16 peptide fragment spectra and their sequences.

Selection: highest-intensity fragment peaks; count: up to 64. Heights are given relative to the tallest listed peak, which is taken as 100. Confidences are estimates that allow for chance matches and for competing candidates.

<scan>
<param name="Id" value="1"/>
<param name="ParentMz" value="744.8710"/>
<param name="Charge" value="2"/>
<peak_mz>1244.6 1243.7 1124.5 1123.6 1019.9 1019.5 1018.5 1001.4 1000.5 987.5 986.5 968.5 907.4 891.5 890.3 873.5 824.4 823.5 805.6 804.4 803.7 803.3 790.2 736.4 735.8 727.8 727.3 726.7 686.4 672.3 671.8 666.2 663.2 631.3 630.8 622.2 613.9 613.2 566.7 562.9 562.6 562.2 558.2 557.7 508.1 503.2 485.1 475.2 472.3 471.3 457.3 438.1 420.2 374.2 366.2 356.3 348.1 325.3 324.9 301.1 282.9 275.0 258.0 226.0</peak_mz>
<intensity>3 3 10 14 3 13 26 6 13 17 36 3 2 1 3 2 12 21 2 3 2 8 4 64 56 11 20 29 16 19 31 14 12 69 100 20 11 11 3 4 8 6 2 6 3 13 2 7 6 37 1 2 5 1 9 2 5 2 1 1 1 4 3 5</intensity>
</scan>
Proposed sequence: LDHHYHSQPQVK [99%]
What each peak is: 374.2 [y3] | 471.3 [y4] | 686.4 [y6] | 823.5 [y7] | 986.5 [y8] | 1123.6 [y9] | 562.2 [y9^2+] | 630.8 [y10^2+] | 366.2 [b3] | 503.2 [b4] | 666.2 [b5] | 803.3 [b6] | 890.3 [b7] | 1018.5 [b8] | 671.8 [b11^2+] | 968.5 [y8-H2O] | 348.1 [b3-H2O] | 1000.5 [b8-H2O] | 475.2 [a4] | 735.8 [prec-H2O^2+] | 472.3 [y4 isotope] | 824.4 [y7 isotope] | 891.5 [b7 isotope] | 987.5 [y8 isotope] | 1019.5 [b8 isotope] | 1124.5 [y9 isotope]

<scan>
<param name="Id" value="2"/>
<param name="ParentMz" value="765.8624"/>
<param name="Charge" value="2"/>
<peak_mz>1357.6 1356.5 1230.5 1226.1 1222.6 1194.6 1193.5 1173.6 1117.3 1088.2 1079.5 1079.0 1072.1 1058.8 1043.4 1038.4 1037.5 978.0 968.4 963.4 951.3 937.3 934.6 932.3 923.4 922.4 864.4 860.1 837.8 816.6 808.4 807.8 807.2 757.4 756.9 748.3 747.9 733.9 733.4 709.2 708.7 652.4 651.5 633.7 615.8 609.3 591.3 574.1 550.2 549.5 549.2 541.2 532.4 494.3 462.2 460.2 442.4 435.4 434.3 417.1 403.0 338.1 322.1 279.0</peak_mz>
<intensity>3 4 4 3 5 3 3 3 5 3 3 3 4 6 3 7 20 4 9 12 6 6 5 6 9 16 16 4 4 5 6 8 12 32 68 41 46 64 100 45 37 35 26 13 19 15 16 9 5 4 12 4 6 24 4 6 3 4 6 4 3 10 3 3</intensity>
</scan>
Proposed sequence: YGTIKEDDDRYR [99%]
What each peak is: 338.1 [y2] | 494.3 [y3] | 609.3 [y4] | 968.4 [y7] | 549.2 [y8^2+] | 322.1 [b3] | 922.4 [b8] | 1037.5 [b9] | 1193.5 [b10] | 1356.5 [b11] | 591.3 [y4-H2O] | 951.3 [y7-NH3] | 1079.5 [y8-NH3] | 756.9 [prec-H2O^2+] | 923.4 [b8 isotope] | 1038.4 [b9 isotope] | 1194.6 [b10 isotope] | 1357.6 [b11 isotope]

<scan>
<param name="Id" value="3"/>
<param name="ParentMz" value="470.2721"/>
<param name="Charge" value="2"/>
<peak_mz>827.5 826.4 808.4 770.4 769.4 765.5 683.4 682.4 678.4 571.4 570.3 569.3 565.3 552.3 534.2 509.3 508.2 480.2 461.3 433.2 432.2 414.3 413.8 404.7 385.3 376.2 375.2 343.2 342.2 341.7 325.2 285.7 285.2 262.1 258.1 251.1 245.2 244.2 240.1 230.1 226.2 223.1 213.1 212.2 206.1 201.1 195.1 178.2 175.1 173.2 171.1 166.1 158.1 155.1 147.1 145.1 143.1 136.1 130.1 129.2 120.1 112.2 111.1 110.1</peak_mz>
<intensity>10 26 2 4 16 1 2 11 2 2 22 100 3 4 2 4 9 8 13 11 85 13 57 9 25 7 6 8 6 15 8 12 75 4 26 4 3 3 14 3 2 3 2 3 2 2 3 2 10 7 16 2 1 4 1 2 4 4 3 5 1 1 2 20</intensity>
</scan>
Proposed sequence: LGSIHGLSR [99%]
What each peak is: 175.1 [y1] | 262.1 [y2] | 375.2 [y3] | 432.2 [y4] | 569.3 [y5] | 285.2 [y5^2+] | 682.4 [y6] | 341.7 [y6^2+] | 769.4 [y7] | 385.3 [y7^2+] | 826.4 [y8] | 413.8 [y8^2+] | 171.1 [b2] | 258.1 [b3] | 508.2 [b5] | 565.3 [b6] | 244.2 [y2-H2O] | 245.2 [y2-NH3] | 552.3 [y5-NH3] | 808.4 [y8-H2O] | 404.7 [y8-H2O^2+] | 240.1 [b3-H2O] | 143.1 [a2] | 230.1 [a3] | 343.2 [a4] | 480.2 [a5] | 461.3 [prec-H2O^2+] | 110.1 [Imm-H] | 433.2 [y4 isotope] | 570.3 [y5 isotope] | 683.4 [y6 isotope] | 770.4 [y7 isotope] | 827.5 [y8 isotope]

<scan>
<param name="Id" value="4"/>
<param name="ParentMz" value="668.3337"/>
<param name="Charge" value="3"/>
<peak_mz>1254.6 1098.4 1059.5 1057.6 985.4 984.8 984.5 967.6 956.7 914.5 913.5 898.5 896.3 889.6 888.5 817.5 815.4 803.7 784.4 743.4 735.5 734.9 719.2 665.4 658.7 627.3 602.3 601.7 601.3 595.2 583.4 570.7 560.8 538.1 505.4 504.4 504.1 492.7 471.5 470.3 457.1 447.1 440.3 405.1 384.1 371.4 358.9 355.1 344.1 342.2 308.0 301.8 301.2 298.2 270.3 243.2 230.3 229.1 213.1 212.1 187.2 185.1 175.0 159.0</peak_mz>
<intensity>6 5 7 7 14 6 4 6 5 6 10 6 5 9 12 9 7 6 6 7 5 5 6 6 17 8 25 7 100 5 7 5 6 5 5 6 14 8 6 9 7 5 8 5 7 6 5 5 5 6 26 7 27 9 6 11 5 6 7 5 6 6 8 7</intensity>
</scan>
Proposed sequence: VLEDITNQAMSSLPGGASGR [99%]
What each peak is: 175.0 [y1] | 447.1 [y5] | 504.1 [y6] | 601.3 [y7] | 888.5 [y10] | 213.1 [b2] | 342.2 [b3] | 457.1 [b4] | 913.5 [b8] | 984.5 [b9] | 784.4 [y9-NH3] | 185.1 [a2] | 301.2 [y7^2+ or y3-H2O] | 914.5 [b8 isotope]

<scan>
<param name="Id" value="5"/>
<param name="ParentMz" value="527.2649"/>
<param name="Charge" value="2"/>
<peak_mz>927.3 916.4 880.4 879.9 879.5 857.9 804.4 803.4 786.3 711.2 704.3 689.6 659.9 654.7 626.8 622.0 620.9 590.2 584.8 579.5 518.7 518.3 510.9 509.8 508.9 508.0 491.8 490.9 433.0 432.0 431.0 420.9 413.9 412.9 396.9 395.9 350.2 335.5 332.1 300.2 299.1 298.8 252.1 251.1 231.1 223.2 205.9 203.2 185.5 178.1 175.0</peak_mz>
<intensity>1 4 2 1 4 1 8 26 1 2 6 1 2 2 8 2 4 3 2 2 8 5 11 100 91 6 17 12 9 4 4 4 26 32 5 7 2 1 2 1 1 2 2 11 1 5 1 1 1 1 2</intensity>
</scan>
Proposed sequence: HLVNHYDR [90%]
What each peak is: 590.2 [y4] | 704.3 [y5] | 803.4 [y6] | 916.4 [y7] | 251.1 [b2] | 350.2 [b3] | 879.5 [b7] | 223.2 [a2] | 518.3 [prec-H2O^2+] | 804.4 [y6 isotope]

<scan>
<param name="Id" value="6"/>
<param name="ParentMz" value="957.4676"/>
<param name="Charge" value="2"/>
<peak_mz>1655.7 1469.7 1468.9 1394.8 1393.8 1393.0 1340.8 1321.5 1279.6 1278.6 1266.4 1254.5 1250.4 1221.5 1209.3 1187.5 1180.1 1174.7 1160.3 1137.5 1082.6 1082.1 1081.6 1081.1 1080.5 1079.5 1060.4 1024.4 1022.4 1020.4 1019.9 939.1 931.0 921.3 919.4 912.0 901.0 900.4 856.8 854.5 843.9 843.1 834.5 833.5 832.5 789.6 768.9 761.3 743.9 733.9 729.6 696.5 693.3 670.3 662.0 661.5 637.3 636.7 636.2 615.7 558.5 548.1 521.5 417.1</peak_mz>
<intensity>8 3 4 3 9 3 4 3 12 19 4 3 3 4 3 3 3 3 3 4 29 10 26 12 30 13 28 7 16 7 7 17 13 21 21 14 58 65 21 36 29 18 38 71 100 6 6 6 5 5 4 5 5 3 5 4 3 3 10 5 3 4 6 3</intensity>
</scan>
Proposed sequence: YTKQDGEC[Carbamidomethyl]GTLSKGELK [90%]
What each peak is: 661.5 [y6] | 1221.5 [y11] | 1278.6 [y12] | 1393.8 [y13] | 761.3 [y14^2+] | 521.5 [b4] | 636.2 [b5] | 693.3 [b6] | 1340.8 [b12] | 1468.9 [b13] | 1022.4 [b9-NH3] | 1279.6 [y12 isotope] | 1394.8 [y13 isotope] | 1469.7 [b13 isotope]

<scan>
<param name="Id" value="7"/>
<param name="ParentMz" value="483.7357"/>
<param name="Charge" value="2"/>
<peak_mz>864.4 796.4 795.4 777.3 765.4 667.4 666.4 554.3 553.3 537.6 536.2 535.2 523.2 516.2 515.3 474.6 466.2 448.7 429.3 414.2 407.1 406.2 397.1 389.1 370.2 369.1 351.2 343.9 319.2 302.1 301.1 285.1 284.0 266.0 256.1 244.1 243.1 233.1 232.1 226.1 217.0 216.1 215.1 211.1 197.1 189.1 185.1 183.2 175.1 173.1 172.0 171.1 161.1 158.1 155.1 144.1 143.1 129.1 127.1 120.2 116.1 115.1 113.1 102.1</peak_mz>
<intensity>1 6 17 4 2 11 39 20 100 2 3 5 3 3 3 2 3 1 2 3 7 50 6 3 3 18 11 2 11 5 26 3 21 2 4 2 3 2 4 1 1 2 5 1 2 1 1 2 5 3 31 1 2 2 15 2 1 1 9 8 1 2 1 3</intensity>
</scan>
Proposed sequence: GNELFSSGR [99%]
What each peak is: 175.1 [y1] | 232.1 [y2] | 319.2 [y3] | 406.2 [y4] | 553.3 [y5] | 666.4 [y6] | 795.4 [y7] | 172.0 [b2] | 301.1 [b3] | 414.2 [b4] | 158.1 [y1-NH3] | 215.1 [y2-NH3] | 389.1 [y4-NH3] | 535.2 [y5-H2O] | 777.3 [y7-H2O] | 155.1 [b2-NH3] | 284.0 [b3-NH3] | 397.1 [b4-NH3] | 144.1 [a2] | 120.2 [Imm-F] | 407.1 [y4 isotope] | 554.3 [y5 isotope] | 667.4 [y6 isotope] | 796.4 [y7 isotope]

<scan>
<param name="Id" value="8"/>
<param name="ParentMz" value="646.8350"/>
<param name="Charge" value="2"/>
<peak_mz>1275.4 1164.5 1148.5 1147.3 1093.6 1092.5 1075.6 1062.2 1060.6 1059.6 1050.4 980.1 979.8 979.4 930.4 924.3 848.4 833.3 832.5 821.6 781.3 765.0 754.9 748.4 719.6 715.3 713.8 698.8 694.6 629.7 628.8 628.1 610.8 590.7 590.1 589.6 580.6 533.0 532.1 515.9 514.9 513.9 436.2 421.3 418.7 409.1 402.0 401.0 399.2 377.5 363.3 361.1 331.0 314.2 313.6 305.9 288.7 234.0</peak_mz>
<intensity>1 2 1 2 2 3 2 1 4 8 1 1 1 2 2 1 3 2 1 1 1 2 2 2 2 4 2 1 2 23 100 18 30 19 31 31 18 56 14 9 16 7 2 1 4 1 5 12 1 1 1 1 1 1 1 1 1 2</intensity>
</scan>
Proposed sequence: TVLMNRSQESK [90%]
What each peak is: 848.4 [y7] | 1092.5 [y9] | 715.3 [b6] | 930.4 [b8] | 1059.6 [b9] | 1060.6 [b9 isotope] | 1093.6 [y9 isotope]

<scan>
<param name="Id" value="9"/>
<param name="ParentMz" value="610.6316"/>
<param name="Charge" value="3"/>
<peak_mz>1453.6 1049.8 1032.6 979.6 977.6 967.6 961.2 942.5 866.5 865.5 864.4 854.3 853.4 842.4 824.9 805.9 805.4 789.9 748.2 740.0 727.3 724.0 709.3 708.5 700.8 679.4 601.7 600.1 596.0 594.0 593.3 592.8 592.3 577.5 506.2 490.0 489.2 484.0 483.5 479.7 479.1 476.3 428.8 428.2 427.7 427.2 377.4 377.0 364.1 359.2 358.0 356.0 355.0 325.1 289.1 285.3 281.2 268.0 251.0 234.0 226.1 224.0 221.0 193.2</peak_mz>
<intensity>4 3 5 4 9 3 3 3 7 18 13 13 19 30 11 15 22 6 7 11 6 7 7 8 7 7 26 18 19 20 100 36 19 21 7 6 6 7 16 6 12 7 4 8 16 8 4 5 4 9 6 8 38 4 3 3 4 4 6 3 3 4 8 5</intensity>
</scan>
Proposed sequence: GYMVNDAIIFEAEMVK [90%]
What each peak is: 377.4 [y3] | 506.2 [y4] | 577.5 [y5] | 289.1 [y5^2+] | 853.4 [y7] | 427.7 [y7^2+] | 483.5 [y8^2+] | 740.0 [y13^2+] | 805.4 [y14^2+] | 221.0 [b2] | 864.4 [b8] | 977.6 [b9] | 1453.6 [b13] | 727.3 [b13^2+] | 842.4 [b15^2+] | 359.2 [y3-H2O] | 193.2 [a2] | 854.3 [y7 isotope]

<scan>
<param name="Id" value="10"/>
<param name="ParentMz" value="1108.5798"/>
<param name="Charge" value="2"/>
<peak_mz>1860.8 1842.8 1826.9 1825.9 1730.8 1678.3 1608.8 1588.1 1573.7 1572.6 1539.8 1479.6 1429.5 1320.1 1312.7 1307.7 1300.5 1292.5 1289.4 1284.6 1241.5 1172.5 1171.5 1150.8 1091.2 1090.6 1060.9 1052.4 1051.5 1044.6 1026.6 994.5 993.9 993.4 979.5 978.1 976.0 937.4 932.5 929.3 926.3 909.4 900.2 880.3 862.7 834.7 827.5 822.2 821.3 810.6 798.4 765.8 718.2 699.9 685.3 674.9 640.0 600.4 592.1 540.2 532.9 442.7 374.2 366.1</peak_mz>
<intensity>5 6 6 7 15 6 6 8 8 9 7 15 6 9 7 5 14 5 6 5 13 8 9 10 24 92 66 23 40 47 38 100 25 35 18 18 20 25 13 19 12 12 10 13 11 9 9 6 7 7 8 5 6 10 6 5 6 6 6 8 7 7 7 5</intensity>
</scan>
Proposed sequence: KKQEEEQQQQGSSTLINLK [90%]
What each peak is: 374.2 [y3] | 600.4 [y5] | 932.5 [y9] | 1060.9 [y10] | 1044.6 [y18^2+] | 900.2 [b7] | 1284.6 [b10] | 1842.8 [b16] | 1171.5 [y11-NH3] | 1825.9 [b16-NH3] | 1026.6 [b18-H2O^2+] | 1826.9 [b16-NH3 isotope]

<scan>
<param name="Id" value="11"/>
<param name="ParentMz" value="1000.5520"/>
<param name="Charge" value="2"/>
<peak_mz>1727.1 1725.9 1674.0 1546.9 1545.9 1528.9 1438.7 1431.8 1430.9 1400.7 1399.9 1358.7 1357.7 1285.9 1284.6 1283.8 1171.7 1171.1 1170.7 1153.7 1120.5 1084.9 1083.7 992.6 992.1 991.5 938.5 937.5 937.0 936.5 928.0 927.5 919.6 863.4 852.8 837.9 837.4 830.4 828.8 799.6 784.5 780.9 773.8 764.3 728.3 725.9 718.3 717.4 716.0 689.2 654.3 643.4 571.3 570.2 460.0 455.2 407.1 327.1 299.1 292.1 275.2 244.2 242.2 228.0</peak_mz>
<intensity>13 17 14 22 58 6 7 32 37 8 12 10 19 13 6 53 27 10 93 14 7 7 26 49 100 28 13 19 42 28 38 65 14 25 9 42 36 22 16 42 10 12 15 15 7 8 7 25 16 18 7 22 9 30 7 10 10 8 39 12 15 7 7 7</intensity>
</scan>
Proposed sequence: YYKDFLSQGVRPSALKK [99%]
What each peak is: 275.2 [y2] | 643.4 [y6] | 799.6 [y7] | 1083.7 [y10] | 1170.7 [y11] | 1283.8 [y12] | 1430.9 [y13] | 716.0 [y13^2+] | 1545.9 [y14] | 1674.0 [y15] | 837.9 [y15^2+] | 327.1 [b2] | 455.2 [b3] | 570.2 [b4] | 717.4 [b5] | 830.4 [b6] | 1357.7 [b11] | 1725.9 [b15] | 927.5 [b16^2+] | 1153.7 [y11-NH3] | 1528.9 [y14-NH3] | 299.1 [a2] | 991.5 [prec-H2O^2+] | 571.3 [b4 isotope] | 718.3 [b5 isotope] | 1358.7 [b11 isotope] | 1431.8 [y13 isotope] | 1546.9 [y14 isotope] | 1727.1 [b15 isotope]

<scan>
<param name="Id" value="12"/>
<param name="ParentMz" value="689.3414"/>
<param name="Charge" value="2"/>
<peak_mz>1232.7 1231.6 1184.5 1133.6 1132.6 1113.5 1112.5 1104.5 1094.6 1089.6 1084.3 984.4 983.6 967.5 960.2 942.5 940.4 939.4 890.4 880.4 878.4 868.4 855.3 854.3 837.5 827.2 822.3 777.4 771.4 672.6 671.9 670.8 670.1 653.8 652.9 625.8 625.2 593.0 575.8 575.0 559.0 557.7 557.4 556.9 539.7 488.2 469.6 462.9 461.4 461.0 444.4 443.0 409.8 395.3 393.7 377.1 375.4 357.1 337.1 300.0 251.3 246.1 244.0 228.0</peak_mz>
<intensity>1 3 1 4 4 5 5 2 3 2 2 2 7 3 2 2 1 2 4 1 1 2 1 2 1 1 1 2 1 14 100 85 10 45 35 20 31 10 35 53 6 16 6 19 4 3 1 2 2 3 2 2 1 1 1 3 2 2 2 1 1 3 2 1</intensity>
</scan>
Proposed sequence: KHEEGHGDLEVK [90%]
What each peak is: 246.1 [y2] | 488.2 [y4] | 983.6 [y9] | 1112.5 [y10] | 556.9 [y10^2+] | 625.2 [y11^2+] | 890.4 [b8] | 1132.6 [b10] | 1094.6 [y10-H2O] | 377.1 [b3-H2O] | 984.4 [y9 isotope] | 1113.5 [y10 isotope] | 1133.6 [b10 isotope]

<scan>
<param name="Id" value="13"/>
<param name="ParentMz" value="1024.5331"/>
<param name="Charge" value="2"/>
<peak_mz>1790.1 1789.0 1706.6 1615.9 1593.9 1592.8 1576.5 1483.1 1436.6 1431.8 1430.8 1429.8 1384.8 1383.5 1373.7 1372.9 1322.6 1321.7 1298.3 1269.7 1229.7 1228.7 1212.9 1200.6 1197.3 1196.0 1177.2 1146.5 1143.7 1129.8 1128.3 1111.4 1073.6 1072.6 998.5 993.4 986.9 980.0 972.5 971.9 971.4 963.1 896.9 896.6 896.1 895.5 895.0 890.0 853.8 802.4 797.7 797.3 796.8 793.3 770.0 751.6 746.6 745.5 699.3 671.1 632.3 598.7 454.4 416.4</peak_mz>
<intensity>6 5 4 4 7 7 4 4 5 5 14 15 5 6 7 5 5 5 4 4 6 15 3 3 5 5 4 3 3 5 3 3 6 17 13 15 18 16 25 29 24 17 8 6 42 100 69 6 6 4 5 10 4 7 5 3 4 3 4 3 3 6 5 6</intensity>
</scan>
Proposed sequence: C[Carbamidomethyl]VPVYGGSGVAQQISELKR [99%]
What each peak is: 416.4 [y3] | 632.3 [y5] | 745.5 [y6] | 1072.6 [y9] | 1228.7 [y11] | 1372.9 [y13] | 1429.8 [y14] | 1592.8 [y15] | 797.3 [y15^2+] | 1789.0 [y17] | 895.0 [y17^2+] | 802.4 [b8-H2O] | 1073.6 [y9 isotope] | 1229.7 [y11 isotope] | 1430.8 [y14 isotope] | 1593.9 [y15 isotope] | 1790.1 [y17 isotope]

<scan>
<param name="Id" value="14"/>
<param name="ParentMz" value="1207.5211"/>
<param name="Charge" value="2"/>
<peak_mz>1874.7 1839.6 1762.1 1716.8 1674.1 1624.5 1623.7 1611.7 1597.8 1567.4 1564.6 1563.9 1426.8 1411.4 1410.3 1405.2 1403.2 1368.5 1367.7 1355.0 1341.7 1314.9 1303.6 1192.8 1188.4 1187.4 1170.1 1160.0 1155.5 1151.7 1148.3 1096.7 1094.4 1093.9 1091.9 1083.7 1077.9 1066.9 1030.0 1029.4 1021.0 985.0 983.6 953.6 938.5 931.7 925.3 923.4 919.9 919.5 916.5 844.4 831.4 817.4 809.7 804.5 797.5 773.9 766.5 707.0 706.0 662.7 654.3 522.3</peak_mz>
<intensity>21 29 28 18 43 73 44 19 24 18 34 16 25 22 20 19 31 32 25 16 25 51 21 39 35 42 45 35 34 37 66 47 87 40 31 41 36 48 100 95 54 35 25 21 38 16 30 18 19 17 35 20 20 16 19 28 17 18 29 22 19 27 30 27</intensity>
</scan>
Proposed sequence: INEPSLHGYTDTTTSC[Carbamidomethyl]C[Carbamidomethyl]GTGSR [90%]
What each peak is: 797.5 [y7] | 1187.4 [y11] | 1403.2 [y13] | 1623.7 [y15] | 1029.4 [y19^2+] | 1093.9 [y20^2+] | 654.3 [b6] | 831.4 [b8-NH3] | 1188.4 [y11 isotope]

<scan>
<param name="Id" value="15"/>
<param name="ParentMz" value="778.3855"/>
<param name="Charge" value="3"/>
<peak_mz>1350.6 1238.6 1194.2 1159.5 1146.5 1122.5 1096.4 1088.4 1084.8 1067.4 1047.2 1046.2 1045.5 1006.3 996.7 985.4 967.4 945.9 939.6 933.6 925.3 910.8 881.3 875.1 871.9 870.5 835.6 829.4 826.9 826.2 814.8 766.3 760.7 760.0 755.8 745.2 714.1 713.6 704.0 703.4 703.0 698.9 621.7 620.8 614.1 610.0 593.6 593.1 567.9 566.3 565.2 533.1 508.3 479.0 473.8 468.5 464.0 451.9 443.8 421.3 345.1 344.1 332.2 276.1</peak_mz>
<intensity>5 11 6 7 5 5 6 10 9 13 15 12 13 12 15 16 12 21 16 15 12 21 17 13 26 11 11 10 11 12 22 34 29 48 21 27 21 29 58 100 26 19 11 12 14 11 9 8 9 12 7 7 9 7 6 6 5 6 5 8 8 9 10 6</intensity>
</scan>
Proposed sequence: GSPVNAVGEDGNTFQFEVPQIK [90%]
What each peak is: 713.6 [y6] | 1350.6 [y11] | 704.0 [y12^2+] | 925.3 [b18^2+] | 508.3 [b6-H2O]

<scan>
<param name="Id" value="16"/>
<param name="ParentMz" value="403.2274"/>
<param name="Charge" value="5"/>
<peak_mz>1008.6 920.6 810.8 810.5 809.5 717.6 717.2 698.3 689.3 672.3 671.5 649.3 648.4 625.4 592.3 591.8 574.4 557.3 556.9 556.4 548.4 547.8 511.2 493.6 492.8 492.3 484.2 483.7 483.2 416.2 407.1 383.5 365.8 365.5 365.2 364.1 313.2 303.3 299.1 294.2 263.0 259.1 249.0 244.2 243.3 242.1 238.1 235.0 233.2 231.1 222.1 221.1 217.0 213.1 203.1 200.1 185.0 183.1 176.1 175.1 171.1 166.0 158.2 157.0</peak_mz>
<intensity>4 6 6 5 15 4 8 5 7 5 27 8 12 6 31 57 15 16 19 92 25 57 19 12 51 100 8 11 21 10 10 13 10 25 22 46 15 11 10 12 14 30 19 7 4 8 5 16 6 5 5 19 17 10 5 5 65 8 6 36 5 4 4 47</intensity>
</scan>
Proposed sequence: YYKDFLAQGVRPSALKR [99%]
What each peak is: 175.1 [y1] | 303.3 [y2] | 244.2 [y4^2+] | 574.4 [y5] | 671.5 [y6] | 492.3 [y9^2+] | 556.4 [y10^2+] | 591.8 [y11^2+] | 648.4 [y12^2+] | 717.2 [b5] | 157.0 [y1-H2O] | 809.5 [y7-H2O] | 299.1 [a2] | 416.2 [y3 or b6^2+] | 672.3 [y6 isotope]

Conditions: The sample material stems from Arabidopsis thaliana. The proteins underwent trypsin digestion. The instrument used was Orbitrap Fusion. Fragment tolerance: 0.5 m/z.